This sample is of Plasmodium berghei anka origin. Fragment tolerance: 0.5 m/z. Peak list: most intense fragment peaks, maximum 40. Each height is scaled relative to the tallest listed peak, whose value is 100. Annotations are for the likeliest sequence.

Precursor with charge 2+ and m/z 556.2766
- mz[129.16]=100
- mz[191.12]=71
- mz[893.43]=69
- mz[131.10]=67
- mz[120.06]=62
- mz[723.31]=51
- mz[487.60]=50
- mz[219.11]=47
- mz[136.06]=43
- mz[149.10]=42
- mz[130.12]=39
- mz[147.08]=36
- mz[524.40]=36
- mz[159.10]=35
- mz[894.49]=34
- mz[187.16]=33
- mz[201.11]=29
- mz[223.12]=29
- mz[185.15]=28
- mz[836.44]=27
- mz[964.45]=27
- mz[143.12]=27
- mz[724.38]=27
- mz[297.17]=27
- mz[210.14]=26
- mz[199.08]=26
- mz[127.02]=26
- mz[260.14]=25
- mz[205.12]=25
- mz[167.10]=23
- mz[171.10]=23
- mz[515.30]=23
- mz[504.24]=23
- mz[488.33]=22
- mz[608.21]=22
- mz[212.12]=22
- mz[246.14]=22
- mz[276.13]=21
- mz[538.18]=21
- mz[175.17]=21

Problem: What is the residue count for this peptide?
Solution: The peptide has 10 residues.

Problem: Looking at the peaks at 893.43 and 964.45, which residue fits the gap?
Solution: The spacing of 71.02 matches alanine (A), whose residue mass is 71.04.

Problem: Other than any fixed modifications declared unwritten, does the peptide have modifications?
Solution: Yep: oxidation on M1.

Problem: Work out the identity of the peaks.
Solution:
* 147.08 = y1 +K
* 260.14 = y2 +L
* 608.21 = y5 +NSF
* 723.31 = y6 +D
* 836.44 = y7 +I
* 893.43 = y8 +G
* 964.45 = y9 +A
* 219.11 = b2 +M[Oxidation]A
* 276.13 = b3 +G
* 504.24 = b5 +ID
* 129.16 = y1-H2O
* 201.11 = b2-H2O
* 191.12 = a2
* 724.38 = y6 isotope
* 894.49 = y8 isotope

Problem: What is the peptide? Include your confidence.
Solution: M[Oxidation]AGIDNSFLK - confident, 99%

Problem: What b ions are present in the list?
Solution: b2, b3 and b5.